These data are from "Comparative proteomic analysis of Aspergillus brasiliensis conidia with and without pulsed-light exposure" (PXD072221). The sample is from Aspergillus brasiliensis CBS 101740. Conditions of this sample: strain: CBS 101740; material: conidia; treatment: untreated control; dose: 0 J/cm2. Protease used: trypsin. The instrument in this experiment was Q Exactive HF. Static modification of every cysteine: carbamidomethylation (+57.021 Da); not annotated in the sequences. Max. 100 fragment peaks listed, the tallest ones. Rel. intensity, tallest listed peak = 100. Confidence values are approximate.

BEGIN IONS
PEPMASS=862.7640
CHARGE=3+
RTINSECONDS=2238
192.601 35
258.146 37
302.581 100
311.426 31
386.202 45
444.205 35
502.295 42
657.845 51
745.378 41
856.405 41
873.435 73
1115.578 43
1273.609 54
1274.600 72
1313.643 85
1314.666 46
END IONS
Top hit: VGKDIEGMKDEAPTELQDQVQQK
Confidence: weak, 60%
Not ruled out: none of these, weak, 40%
Neutral mass: 2585.270 Da
Fragment assignments:
502.295	y4
745.378	y6
873.435	y7
1273.609	b12
258.146	y2-NH3
386.202	y3-NH3
856.405	y7-NH3
444.205	int. KDEA